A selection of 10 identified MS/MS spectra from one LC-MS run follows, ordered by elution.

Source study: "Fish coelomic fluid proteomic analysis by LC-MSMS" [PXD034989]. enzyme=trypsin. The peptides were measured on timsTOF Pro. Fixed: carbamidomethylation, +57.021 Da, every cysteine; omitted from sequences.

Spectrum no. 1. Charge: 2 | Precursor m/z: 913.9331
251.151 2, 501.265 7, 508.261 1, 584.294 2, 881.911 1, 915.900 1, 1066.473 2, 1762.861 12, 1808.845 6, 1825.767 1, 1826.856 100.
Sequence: HLEAGQSIDDLM(ox)PEQK, probability 0.90
Order not shown by the fragments: H1-L2, E3-G5, Q6-D10, L11-M12, P13-K16
Annotated peaks: [(251.151, "b2"), (501.265, "y4"), (508.261, "b5"), (1066.473, "b10"), (1826.856, "prec")]

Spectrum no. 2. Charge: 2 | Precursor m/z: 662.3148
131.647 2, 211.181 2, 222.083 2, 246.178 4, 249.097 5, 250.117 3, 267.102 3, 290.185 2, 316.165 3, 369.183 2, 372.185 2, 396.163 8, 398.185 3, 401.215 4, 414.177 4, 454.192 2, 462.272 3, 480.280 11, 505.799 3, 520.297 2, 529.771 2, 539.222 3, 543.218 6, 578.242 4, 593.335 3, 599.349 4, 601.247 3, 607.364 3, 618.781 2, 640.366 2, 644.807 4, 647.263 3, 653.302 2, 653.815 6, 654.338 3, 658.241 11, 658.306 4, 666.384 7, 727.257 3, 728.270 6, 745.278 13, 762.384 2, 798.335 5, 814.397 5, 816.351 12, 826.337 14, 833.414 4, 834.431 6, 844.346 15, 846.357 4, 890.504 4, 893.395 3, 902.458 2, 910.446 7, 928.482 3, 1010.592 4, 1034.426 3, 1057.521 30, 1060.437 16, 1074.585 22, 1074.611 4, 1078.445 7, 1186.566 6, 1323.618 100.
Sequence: HEFEDSVFSVK, probability 0.99
Order not shown by the fragments: F8-S9, V10-K11
Annotated peaks: [(246.178, "y2"), (249.097, "b2-H2O"), (396.163, "b3-H2O"), (414.177, "b3"), (462.272, "y4-H2O"), (480.280, "y4"), (543.218, "b4"), (653.302, "prec-H2O^2+"), (658.241, "b5"), (666.384, "y6"), (727.257, "b6-H2O"), (745.278, "b6"), (816.351, "a7"), (826.337, "b7-H2O"), (844.346, "b7"), (910.446, "y8"), (1057.521, "y9"), (1060.437, "b9-H2O"), (1078.445, "b9"), (1186.566, "y10"), (1323.618, "prec")]

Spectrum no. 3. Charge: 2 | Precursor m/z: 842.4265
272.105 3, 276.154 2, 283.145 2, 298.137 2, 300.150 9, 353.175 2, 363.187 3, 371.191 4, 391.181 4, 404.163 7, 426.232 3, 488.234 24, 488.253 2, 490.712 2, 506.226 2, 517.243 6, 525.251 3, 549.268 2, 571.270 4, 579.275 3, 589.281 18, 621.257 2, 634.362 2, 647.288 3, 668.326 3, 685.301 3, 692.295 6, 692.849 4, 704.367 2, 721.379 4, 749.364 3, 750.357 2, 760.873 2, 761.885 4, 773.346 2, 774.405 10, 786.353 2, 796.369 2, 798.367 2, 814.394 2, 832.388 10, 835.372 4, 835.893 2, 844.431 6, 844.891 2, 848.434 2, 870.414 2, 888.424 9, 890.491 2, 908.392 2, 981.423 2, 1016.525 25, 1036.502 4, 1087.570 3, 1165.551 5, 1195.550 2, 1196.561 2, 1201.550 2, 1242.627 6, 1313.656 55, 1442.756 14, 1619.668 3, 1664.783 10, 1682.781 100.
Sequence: EVAAPEAPAVDATVSEK, probability 0.99
Order not shown by the fragments: E1-A3, P5-E6, P8-A9, D11-V14, E16-K17
Annotated peaks: [(276.154, "y2"), (298.137, "internal-APE"), (300.150, "b3"), (363.187, "y3"), (371.191, "b4"), (579.275, "b6-H2O"), (668.326, "b7"), (692.849, "y14^2+"), (749.364, "y7"), (848.434, "y8"), (1016.525, "y10"), (1087.570, "y11"), (1313.656, "y13")]
Looks chimeric with: CKDIEFDAITPDEK, 2+, precursor 840.89. Ions: y3 391.181, y4 488.234, b4 517.243, y5 589.281, y8 888.424

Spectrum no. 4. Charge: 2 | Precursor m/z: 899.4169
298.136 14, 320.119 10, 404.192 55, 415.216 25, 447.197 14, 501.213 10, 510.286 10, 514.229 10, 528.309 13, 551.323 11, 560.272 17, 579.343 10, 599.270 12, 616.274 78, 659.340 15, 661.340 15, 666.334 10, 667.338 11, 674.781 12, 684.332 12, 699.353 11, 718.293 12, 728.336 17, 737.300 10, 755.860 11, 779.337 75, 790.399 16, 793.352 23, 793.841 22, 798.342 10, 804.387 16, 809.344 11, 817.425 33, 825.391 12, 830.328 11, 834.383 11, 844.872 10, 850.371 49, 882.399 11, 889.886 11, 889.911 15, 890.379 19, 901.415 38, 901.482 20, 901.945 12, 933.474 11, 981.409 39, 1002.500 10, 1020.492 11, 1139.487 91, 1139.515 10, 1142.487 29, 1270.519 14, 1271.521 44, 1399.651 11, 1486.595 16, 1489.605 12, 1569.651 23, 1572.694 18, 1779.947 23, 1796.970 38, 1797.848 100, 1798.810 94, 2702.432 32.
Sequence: IVVSEMGTMAYPDPCK, probability 0.99
Order not shown by the fragments: I1-V2, S4-E5, G7-T8, P12-D13, P14-K16
Annotated peaks: [(404.192, "y3"), (415.216, "internal-VVSE"), (501.213, "y4-H2O"), (510.286, "b5-H2O"), (528.309, "b5"), (616.274, "y5"), (659.340, "b6"), (779.337, "y6"), (793.352, "y14^2+"), (817.425, "b8"), (850.371, "y7"), (981.409, "y8"), (1139.487, "y10"), (1270.519, "y11"), (1486.595, "y13")]

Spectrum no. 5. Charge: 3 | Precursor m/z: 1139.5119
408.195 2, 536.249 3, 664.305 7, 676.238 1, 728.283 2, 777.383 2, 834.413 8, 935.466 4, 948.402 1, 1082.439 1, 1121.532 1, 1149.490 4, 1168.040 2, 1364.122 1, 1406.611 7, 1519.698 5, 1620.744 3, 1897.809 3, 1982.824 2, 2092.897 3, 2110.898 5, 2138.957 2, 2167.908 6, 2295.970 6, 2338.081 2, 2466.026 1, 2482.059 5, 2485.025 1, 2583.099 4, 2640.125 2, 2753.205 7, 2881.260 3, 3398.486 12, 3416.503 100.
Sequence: CHPGFEPEQPVQITCDSQGQWTGIQQCTK, probability 0.99
Order not shown by the fragments: C1-E6, P7-Q9, P10-V11, C15-D16, C27-K29
Annotated peaks: [(408.195, "y3"), (536.249, "y4"), (664.305, "y5"), (728.283, "b6"), (777.383, "y6"), (834.413, "y7"), (935.466, "y8"), (948.402, "b16^2+"), (1082.439, "b9"), (1121.532, "y9"), (1168.040, "y20^2+"), (1406.611, "b12"), (1519.698, "b13"), (1620.744, "b14"), (1897.809, "y16"), (1982.824, "b17"), (2092.897, "b18-H2O"), (2110.898, "b18"), (2138.957, "y18"), (2167.908, "b19"), (2295.970, "b20"), (2482.059, "b21"), (2583.099, "b22"), (2640.125, "b23"), (2753.205, "b24"), (2881.260, "b25"), (3416.503, "prec")]

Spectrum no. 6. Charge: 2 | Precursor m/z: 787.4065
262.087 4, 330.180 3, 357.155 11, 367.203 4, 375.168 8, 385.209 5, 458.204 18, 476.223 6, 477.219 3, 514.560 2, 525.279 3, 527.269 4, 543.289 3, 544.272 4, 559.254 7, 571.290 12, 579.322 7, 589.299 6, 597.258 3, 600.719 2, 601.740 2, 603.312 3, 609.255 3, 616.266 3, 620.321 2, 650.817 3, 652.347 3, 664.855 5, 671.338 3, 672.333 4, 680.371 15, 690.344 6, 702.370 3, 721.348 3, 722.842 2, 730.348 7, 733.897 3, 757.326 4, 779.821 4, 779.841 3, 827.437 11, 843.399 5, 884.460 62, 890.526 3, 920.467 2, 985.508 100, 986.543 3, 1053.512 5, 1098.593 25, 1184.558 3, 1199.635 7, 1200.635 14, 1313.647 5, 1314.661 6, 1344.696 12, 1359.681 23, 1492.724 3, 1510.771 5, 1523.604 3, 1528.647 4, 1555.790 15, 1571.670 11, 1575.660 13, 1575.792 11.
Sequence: LTCTITGFTFSGLR, probability 0.99
Order not shown by the fragments: L1-T2, F10-R14
Annotated peaks: [(262.087, "internal-TC"), (357.155, "b3-H2O"), (375.168, "b3"), (458.204, "b4-H2O"), (571.290, "b5-H2O"), (579.322, "y5"), (589.299, "b5"), (671.338, "y12-H2O^2+"), (672.333, "b6-H2O"), (680.371, "y6"), (690.344, "b6"), (827.437, "y7"), (884.460, "y8"), (985.508, "y9"), (1098.593, "y10"), (1199.635, "y11"), (1359.681, "y12")]

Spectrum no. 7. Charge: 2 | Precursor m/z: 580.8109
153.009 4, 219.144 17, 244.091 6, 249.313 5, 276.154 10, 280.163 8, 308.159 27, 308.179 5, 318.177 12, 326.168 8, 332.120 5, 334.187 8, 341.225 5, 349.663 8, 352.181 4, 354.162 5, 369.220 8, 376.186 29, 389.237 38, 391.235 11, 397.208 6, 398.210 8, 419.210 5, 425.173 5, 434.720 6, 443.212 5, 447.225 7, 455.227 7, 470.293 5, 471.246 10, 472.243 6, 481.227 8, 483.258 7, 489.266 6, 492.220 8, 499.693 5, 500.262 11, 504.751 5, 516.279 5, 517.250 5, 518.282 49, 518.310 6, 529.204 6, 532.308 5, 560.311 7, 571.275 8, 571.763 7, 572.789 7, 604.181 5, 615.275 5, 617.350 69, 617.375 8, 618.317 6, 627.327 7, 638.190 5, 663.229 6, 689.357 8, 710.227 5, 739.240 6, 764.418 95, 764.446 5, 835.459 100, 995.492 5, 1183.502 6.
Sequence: (pyro)-QTLAFVEIEK, probability 0.99
Order not shown by the fragments: Q1-L3, E9-K10
Annotated peaks: [(276.154, "y2"), (308.159, "b3-H2O"), (326.168, "b3"), (376.186, "internal-FVE"), (389.237, "y3"), (397.208, "b4"), (447.225, "internal-AFVE"), (471.246, "internal-VEIE"), (489.266, "internal-FVEI"), (518.282, "y4"), (617.350, "y5"), (764.418, "y6"), (835.459, "y7")]

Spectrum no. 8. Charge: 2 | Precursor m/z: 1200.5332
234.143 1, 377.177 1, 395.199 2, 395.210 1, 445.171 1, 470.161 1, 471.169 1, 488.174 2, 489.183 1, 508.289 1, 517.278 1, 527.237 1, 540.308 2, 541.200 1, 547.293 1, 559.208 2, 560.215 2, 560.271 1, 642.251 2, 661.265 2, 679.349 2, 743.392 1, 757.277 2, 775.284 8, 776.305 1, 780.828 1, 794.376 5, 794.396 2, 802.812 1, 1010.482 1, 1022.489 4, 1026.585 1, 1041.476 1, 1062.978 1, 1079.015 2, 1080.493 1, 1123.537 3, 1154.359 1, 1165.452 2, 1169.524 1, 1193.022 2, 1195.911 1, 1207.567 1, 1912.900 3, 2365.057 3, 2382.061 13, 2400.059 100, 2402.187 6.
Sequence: EDGWATDPYELTDIDGNLYGR, probability 0.90
Order not shown by the fragments: E1-W4, T6-D7, P8-L11, D13-I14, G16-N17, Y19-R21
Annotated peaks: [(395.199, "y3"), (470.161, "b4-H2O"), (488.174, "b4"), (508.289, "y4"), (541.200, "b5-H2O"), (559.208, "b5"), (642.251, "b6-H2O"), (679.349, "y6"), (757.277, "b7-H2O"), (775.284, "b7"), (794.376, "y7"), (1022.489, "y9"), (1041.476, "y18-NH3^2+"), (1123.537, "y10"), (1912.900, "y17"), (2400.059, "prec")]

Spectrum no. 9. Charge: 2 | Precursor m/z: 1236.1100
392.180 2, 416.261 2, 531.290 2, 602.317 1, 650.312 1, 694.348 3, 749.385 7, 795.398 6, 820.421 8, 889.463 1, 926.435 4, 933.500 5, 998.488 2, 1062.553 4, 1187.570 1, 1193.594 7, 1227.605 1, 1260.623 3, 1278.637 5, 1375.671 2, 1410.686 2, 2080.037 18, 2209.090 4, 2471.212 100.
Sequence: VYEPLFAIESEPVAMTYDIQR, probability 0.99
Order not shown by the fragments: V1-Y2, P4-L5, S10-E11, V13-A14, I19-R21
Annotated peaks: [(392.180, "b3"), (416.261, "y3"), (531.290, "y4"), (602.317, "b5"), (694.348, "y5"), (749.385, "b6"), (795.398, "y6"), (820.421, "b7"), (926.435, "y7"), (933.500, "b8"), (1062.553, "b9"), (1193.594, "y10"), (1227.605, "prec-NH3^2+"), (1260.623, "b11-H2O"), (1278.637, "b11"), (1375.671, "b12"), (2080.037, "y18"), (2209.090, "y19"), (2471.212, "prec")]

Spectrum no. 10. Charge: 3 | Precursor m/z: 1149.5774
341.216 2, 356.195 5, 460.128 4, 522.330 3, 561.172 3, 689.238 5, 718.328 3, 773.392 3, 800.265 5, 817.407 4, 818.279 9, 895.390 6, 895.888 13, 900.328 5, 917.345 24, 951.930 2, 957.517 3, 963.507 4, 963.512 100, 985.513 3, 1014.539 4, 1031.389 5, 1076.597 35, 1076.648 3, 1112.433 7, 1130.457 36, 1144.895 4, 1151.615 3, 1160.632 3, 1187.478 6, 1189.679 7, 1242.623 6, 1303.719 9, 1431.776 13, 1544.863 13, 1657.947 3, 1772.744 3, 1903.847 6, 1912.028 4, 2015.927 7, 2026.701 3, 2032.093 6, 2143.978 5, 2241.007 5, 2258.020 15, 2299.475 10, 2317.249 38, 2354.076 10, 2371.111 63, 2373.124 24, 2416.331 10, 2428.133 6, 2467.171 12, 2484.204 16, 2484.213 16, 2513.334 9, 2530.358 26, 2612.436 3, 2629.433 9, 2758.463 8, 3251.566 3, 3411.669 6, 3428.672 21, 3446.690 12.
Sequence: NDDDTQEVNVGGGINNFLLQNLLPNTEYLVK, probability 0.99
Order not shown by the fragments: N1-D4, G12-F17, P24-E27, Y28-K31
Annotated peaks: [(341.216, "internal-NLL"), (356.195, "internal-LQN"), (460.128, "b4"), (522.330, "y4"), (561.172, "b5"), (689.238, "b6"), (800.265, "b7-H2O"), (818.279, "b7"), (917.345, "b8"), (963.512, "y8"), (1031.389, "b9"), (1076.597, "y9"), (1130.457, "b10"), (1187.478, "b11"), (1189.679, "y10"), (1303.719, "y11"), (1431.776, "y12"), (1544.863, "y13"), (1657.947, "y14"), (1772.744, "b17-NH3"), (2015.927, "b19"), (2143.978, "b20"), (2241.007, "b21-NH3"), (2258.020, "b21"), (2317.249, "y21"), (2354.076, "b22-NH3"), (2371.111, "b22"), (2416.331, "y22"), (2467.171, "b23-NH3"), (2484.204, "b23"), (2513.334, "y23-NH3"), (2530.358, "y23"), (2629.433, "y24"), (2758.463, "y25"), (3446.690, "prec")]